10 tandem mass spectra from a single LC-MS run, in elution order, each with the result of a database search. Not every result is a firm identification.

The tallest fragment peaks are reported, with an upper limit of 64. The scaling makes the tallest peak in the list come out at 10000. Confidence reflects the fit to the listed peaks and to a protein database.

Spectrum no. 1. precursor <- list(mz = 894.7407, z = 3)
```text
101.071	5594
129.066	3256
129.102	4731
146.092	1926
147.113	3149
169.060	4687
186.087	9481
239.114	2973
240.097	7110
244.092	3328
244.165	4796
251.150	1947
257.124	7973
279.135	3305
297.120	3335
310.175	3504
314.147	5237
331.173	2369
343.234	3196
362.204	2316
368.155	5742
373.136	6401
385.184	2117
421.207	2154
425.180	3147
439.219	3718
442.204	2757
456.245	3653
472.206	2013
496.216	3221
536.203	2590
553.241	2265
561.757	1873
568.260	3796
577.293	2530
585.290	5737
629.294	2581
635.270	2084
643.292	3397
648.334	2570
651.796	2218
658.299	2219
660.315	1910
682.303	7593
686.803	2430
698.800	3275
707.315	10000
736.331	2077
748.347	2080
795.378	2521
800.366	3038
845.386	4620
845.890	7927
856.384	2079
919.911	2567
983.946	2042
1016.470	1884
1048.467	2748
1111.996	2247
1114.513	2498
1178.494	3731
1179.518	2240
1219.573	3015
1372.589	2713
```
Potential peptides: {"GQQQQQQQQGAVGHGYYM[+15.9949]AGGTSQK at M+1": "70%", "other": "30%"}
Labelled peaks:
  101.071 imm Q
  129.102 y1-H2O
  147.113 y1
  169.060 b2-NH3
  186.087 b2
  257.124 int. QGA
  297.120 b3-NH3
  314.147 b3
  362.204 y3
  385.184 int. QQQ
  425.180 b4-NH3
  442.204 b4
  553.241 b5-NH3
  577.293 y6
  648.334 y7
  658.299 y12(2+)
  686.803 y13(2+)
  736.331 y14(2+)
  795.378 y8
  800.366 y16(2+)
  919.911 y18-NH3(2+)
  983.946 y19-NH3(2+)
  1111.996 y21-NH3(2+)
  1114.513 y11-CH4SO
  1372.589 y13

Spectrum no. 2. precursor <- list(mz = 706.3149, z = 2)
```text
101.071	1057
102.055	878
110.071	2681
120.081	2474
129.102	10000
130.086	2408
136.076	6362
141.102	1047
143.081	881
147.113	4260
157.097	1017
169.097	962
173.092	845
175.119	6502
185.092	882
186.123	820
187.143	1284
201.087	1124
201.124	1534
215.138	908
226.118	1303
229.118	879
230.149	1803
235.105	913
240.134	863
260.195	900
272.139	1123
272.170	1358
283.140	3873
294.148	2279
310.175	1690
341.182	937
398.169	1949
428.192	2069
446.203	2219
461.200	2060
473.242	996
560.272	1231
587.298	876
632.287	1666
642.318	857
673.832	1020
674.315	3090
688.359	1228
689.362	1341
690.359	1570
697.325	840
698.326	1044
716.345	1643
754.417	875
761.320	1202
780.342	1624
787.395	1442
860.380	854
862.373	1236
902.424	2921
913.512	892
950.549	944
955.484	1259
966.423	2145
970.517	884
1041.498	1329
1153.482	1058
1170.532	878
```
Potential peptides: {"YD[-18.0106]GKWEVEEM[+15.9949]K": "85%", "other": "15%"}
Modifications: dehydration on D2 and oxidation on M10
Elemental formula: C63H90N14O21S
Intensity explained: 46%
Labelled peaks:
  102.055 imm E
  129.102 y1-H2O
  130.086 y1-NH3
  136.076 imm Y
  147.113 y1
  230.149 y2-CH4SO
  283.140 int. D[-18.0106]GK
  294.148 y2
  428.192 b4-H2O
  446.203 b4
  587.298 y5-CH4SO
  632.287 b5
  674.315 p-CH4SO(2+)
  716.345 y6-CH4SO
  761.320 b6
  780.342 y6
  902.424 y7-CH4SO
  966.423 y7

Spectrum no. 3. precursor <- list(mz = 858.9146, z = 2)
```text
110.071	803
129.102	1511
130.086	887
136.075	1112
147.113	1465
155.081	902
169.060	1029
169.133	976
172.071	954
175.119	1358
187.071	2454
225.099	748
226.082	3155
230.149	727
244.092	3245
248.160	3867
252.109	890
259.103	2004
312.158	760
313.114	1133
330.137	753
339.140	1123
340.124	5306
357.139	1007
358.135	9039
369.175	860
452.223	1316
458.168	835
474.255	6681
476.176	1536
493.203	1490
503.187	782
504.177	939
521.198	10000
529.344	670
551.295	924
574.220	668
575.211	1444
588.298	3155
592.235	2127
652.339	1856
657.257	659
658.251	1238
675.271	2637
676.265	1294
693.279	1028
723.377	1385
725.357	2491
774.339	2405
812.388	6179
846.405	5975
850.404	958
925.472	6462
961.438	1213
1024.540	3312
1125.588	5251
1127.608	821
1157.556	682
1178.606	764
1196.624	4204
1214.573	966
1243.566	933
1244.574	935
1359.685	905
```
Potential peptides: {"[+27.9949]-ASGNYATVISHNPETK": "75%", "AS[+27.9949]GNYATVISHNPETK": "10%", "other": "15%"}
Too few site-determining ions to place the modification firmly.
Labelled peaks for the first candidate:
  110.071 imm H
  129.102 y1-H2O
  130.086 y1-NH3
  136.075 imm Y
  147.113 y1
  169.060 b2-H2O
  172.071 int. GN
  187.071 b2
  225.099 int. SH
  226.082 b3-H2O
  230.149 y2-H2O
  244.092 b3
  248.160 y2
  252.109 int. HN
  259.103 int. SGN
  339.140 int. SHN
  340.124 b4-H2O
  358.135 b4
  452.223 int. ISHN
  474.255 y4
  493.203 a5
  503.187 b5-H2O
  504.177 b5-NH3
  521.198 b5
  574.220 b6-H2O
  575.211 b6-NH3
  588.298 y5
  592.235 b6
  675.271 b7-H2O
  693.279 b7
  725.357 y6
  774.339 b8-H2O
  812.388 y7
  850.404 p-NH3(2+)
  925.472 y8
  1024.540 y9
  1125.588 y10
  1178.606 y11-H2O
  1196.624 y11
  1243.566 b12
  1244.574 b12 isotope
  1359.685 y12

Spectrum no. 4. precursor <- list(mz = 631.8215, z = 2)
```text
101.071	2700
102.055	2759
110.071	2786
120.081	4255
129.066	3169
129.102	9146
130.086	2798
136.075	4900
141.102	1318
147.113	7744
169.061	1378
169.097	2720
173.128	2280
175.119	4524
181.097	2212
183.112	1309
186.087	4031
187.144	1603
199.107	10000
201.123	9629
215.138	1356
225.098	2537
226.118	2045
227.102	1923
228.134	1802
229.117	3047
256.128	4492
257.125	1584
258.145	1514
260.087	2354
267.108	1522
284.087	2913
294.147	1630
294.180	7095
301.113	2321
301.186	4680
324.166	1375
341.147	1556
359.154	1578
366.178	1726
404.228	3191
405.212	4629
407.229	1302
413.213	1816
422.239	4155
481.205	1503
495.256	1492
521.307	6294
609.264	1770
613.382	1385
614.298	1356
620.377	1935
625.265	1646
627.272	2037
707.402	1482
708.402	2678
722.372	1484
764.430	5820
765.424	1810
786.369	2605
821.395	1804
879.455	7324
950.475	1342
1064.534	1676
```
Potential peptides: {"[+27.9949]-VAGQDGSVVQFK": "85%", "other": "15%"}
Modifications: formylation on the N-terminus
Elemental formula: C55H87N15O19
Intensity explained: 56%
Labelled peaks:
  101.071 imm Q
  120.081 imm F
  129.066 int. AG
  129.102 y1-H2O
  130.086 y1-NH3
  147.113 y1
  181.097 b2-H2O
  186.087 int. GQ
  199.107 b2
  228.134 a3
  256.128 b3
  257.125 int. AGQ
  260.087 int. DGS
  294.180 y2
  301.113 int. GQD
  359.154 int. DGSV
  366.178 b4-H2O
  404.228 y3-H2O
  405.212 y3-NH3
  422.239 y3
  481.205 b5-H2O
  495.256 y9-H2O(2+)
  521.307 y4
  620.377 y5
  707.402 y6
  764.430 y7
  879.455 y8
  1064.534 y10

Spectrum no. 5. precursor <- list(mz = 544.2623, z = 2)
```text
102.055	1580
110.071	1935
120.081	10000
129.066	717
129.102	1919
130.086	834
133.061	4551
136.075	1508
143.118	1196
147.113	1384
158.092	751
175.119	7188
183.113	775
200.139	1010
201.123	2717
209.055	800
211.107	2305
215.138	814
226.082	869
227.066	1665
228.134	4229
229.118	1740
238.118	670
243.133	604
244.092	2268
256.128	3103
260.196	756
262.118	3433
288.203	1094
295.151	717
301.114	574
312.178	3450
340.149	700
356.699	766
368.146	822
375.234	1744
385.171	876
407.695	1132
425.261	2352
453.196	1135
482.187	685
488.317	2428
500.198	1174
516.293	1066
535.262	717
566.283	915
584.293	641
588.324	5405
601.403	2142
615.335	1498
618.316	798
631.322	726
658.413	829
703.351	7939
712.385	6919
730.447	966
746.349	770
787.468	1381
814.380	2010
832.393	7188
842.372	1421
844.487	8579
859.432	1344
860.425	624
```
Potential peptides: {"[+27.9949]-NIEDYIHR": "80%", "other": "20%"}
Labelled peaks:
  102.055 imm E
  110.071 imm H
  136.075 imm Y
  158.092 y1-NH3
  175.119 y1
  228.134 a2
  238.118 b2-H2O
  256.128 b2
  295.151 y2-NH3
  312.178 y2
  368.146 b3-NH3
  385.171 b3
  407.695 y6-H2O(2+)
  425.261 y3
  482.187 b4-H2O
  500.198 b4
  588.324 y4
  703.351 y5
  814.380 y6-H2O
  832.393 y6

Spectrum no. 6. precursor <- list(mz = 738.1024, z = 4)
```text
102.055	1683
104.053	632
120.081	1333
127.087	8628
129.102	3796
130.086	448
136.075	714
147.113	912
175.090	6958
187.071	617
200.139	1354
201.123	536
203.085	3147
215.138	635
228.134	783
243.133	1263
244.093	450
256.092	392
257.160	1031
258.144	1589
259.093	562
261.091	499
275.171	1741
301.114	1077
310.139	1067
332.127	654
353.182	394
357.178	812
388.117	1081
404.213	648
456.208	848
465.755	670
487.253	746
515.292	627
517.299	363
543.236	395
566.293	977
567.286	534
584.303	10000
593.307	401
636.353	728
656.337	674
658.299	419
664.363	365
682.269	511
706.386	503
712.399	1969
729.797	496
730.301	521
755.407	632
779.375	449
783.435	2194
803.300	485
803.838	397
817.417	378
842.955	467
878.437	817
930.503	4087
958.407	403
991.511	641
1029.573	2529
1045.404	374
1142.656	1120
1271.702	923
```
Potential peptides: {"AMEEM[+15.9949]N[+0.9840]GKDLEGENIEIVFAKPPDQK": "85%", "other": "15%"}
Modifications: oxidation on M5 and deamidation on N6
Elemental formula: C126H201N31O46S2
Intensity explained: 72%
Labelled peaks:
  102.055 imm E
  104.053 imm M
  120.081 imm F
  129.102 y1-H2O
  130.086 y1-NH3
  147.113 y1
  175.090 a2
  187.071 int. EG
  200.139 int. AK
  203.085 b2
  215.138 int. LE-CO
  228.134 int. NI
  243.133 int. LE
  244.093 int. EN
  257.160 y2-H2O
  258.144 y2-NH3
  259.093 int. EE
  261.091 int. ME
  275.171 y2
  301.114 int. GEN
  310.139 int. PPD
  332.127 b3
  357.178 int. ENI
  465.755 y8(2+)
  487.253 y4
  515.292 y9(2+)
  566.293 y5-H2O
  584.303 y5
  636.353 y11(2+)
  712.399 y6
  783.435 y7
  842.955 y15(2+)
  930.503 y8
  1029.573 y9
  1142.656 y10
  1271.702 y11

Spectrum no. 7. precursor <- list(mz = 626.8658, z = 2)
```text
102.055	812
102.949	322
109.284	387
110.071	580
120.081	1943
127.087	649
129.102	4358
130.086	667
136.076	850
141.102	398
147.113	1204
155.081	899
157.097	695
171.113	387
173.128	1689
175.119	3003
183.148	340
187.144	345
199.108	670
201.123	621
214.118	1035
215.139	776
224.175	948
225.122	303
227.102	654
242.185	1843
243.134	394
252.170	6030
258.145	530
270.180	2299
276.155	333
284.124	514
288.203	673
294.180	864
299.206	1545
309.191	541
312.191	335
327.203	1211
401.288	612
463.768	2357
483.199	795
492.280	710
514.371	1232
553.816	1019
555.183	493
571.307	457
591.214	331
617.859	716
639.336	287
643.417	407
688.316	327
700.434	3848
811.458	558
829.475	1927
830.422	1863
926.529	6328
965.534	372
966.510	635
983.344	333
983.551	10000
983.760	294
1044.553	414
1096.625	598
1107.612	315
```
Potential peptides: {"[+27.9949]-KLGPEGELLIR": "50%", "K[+27.9949]LGPEGELLIR": "40%"}
Too few site-determining ions to place the modification firmly.
Labelled peaks for the first candidate:
  102.055 imm E
  127.087 int. GP-CO
  129.102 a1
  155.081 int. GP
  157.097 b1
  171.113 int. LG
  175.119 y1
  199.108 int. PE-CO
  215.139 int. EL-CO
  225.122 int. EL-H2O
  227.102 int. PE
  242.185 a2
  243.134 int. EL
  252.170 b2-H2O
  270.180 b2
  284.124 int. GPE
  288.203 y2
  299.206 a3
  309.191 b3-H2O
  327.203 b3
  401.288 y3
  463.768 y8(2+)
  492.280 y9(2+)
  514.371 y4
  617.859 p-H2O(2+)
  639.336 int. PEGELL
  643.417 y5
  700.434 y6
  811.458 y7-H2O
  829.475 y7
  926.529 y8
  965.534 b9
  983.551 y9
  1096.625 y10

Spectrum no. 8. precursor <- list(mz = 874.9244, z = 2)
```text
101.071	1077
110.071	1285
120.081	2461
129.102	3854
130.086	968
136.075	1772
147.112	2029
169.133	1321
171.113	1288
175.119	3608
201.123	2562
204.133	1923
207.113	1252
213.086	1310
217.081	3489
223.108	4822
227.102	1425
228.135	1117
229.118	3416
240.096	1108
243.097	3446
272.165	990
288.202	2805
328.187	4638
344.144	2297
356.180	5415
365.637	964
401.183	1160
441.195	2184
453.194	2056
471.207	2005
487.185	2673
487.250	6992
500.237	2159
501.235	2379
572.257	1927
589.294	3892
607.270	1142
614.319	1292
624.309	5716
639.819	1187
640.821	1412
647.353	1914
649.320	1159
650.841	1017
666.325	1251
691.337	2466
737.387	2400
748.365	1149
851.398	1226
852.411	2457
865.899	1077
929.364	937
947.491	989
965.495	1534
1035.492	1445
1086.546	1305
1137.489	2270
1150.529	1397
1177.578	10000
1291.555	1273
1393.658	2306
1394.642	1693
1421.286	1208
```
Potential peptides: {"[+27.9949]-VDIDTPDIDIHGPEGK": "90%"}
Modifications: formylation on the N-terminus
Elemental formula: C75H117N19O29
Intensity explained: 61%
Labelled peaks:
  110.071 imm H
  129.102 y1-H2O
  130.086 y1-NH3
  147.112 y1
  201.123 int. DI-CO
  204.133 y2
  213.086 int. PD
  217.081 int. DT
  227.102 int. PE
  229.118 int. DI
  243.097 b2
  328.187 a3
  344.144 int. DID
  356.180 b3
  441.195 int. PDID
  453.194 b4-H2O
  471.207 b4
  487.250 y5
  572.257 b5
  589.294 y11(2+)
  624.309 y6
  639.819 y12(2+)
  691.337 int. PDIDIH
  737.387 y7
  852.411 y8
  865.899 p-H2O(2+)
  947.491 y9-H2O
  965.495 y9
  1177.578 y11
  1393.658 y13

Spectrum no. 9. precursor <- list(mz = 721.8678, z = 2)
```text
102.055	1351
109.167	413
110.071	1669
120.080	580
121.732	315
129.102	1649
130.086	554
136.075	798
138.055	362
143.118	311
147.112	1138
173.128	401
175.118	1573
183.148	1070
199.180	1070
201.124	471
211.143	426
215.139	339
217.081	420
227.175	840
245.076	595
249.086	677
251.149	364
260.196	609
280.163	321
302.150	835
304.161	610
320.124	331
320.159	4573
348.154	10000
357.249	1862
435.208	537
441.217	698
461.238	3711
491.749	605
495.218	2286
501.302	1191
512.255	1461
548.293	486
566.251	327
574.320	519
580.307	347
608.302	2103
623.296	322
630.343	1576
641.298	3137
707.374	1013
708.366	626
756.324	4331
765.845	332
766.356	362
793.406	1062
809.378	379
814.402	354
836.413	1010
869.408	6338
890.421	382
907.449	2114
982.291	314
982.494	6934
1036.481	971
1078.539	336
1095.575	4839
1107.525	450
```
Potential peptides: {"[+27.9949]-YGVIILDEAHER": "90%"}
Modifications: formylation on the N-terminus
Elemental formula: C64H99N17O21
Intensity explained: 66%
Labelled peaks:
  102.055 imm E
  110.071 imm H
  136.075 imm Y
  175.118 y1
  199.180 int. II-CO
  217.081 int. DE-CO
  227.175 int. II
  245.076 int. DE
  249.086 b2
  304.161 y2
  320.159 a3
  348.154 b3
  435.208 y7(2+)
  441.217 y3
  461.238 b4
  491.749 y8(2+)
  512.255 y4
  548.293 y9(2+)
  574.320 b5
  641.298 y5
  756.324 y6
  869.408 y7
  982.494 y8
  1095.575 y9

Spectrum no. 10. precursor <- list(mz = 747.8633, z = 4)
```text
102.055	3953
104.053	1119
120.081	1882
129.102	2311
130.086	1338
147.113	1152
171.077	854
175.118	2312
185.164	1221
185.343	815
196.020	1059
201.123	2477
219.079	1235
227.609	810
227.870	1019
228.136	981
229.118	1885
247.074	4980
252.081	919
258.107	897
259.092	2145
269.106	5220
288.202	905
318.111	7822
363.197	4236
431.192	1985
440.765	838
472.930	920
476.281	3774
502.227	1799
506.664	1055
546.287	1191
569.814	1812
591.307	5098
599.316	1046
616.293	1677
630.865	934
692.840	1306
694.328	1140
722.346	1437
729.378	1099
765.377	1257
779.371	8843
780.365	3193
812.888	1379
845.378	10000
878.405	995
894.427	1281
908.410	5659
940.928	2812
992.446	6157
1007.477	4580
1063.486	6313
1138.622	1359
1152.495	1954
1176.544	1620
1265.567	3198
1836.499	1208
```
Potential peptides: {"MHPQSLAEEEIKTEQEVVEGMDISTR at M+2": "99%"}
Modifications: none
Elemental formula: C124H204N34O47S2
Intensity explained: 44%
Labelled peaks:
  102.055 imm E
  104.053 imm M
  175.118 y1
  269.106 b2
  318.111 int. EGM
  363.197 y3
  476.281 y4
  591.307 y5
  694.328 b6
  722.346 y6
  779.371 y7
  908.410 y8
  940.928 b16(2+)
  1007.477 y9
  1152.495 b10
  1265.567 b11

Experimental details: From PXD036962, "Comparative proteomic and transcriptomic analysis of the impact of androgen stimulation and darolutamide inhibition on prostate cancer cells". Biological source: Homo sapiens. Sample details: strain: VCaP; material: prostate cancer cell line. Peptides were produced with trypsin as the protease. Instrument = Q Exactive Plus; fragmentation = HCD.